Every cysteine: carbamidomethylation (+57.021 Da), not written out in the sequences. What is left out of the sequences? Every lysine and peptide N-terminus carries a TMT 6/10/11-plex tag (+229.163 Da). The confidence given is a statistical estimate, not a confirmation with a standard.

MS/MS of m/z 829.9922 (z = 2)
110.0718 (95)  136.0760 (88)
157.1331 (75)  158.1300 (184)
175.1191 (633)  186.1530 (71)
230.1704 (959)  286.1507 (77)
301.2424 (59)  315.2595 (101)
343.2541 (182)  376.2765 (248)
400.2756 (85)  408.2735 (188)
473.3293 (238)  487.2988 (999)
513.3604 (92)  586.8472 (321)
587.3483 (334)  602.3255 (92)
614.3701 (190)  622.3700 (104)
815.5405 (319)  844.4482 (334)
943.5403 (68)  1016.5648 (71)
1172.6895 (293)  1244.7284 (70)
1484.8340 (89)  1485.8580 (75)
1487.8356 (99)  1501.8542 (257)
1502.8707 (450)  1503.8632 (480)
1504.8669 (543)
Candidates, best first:
1. IKDLEDALQR	99%
Chemical formula: C67[13C]8H129N17[15N]2O22 | Matched intensity: 55% | Bonds covered: 6 of 9 | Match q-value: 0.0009 | Observed mass: 1657.970 Da | Residues the ladder does not order: K2-D3, L4-E5, L8-Q9
Annotation:
110.0718 (95) [unassigned]  136.0760 (88) [unassigned]
157.1331 (75) [unassigned]  158.1300 (184) [unassigned]
175.1191 (633) [y1]  186.1530 (71) [unassigned]
230.1704 (959) [whole tag]  286.1507 (77) [y2-17]
301.2424 (59) [unassigned]  315.2595 (101) [a1]
343.2541 (182) [b1]  376.2765 (248) [unassigned]
400.2756 (85) [unassigned]  408.2735 (188) [unassigned]
473.3293 (238) [unassigned]  487.2988 (999) [y4]
513.3604 (92) [unassigned]  586.8472 (321) [b6^2]
587.3483 (334) [b6^2 isotope]  602.3255 (92) [y5]
614.3701 (190) [unassigned]  622.3700 (104) [b7^2]
815.5405 (319) [b3]  844.4482 (334) [y7]
943.5403 (68) [unassigned]  1016.5648 (71) [unassigned]
1172.6895 (293) [b6]  1244.7284 (70) [unassigned]
1484.8340 (89) [unassigned]  1485.8580 (75) [unassigned]
1487.8356 (99) [unassigned]  1501.8542 (257) [unassigned]
1502.8707 (450) [unassigned]  1503.8632 (480) [unassigned]
1504.8669 (543) [unassigned]

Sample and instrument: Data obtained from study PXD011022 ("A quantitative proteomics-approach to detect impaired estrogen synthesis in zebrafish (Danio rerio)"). Sample species: Danio rerio. Sample conditions: material: testis; time: 21 days exposure. Proteins were subjected to digestion with trypsin. Note that the instrument was Q Exactive.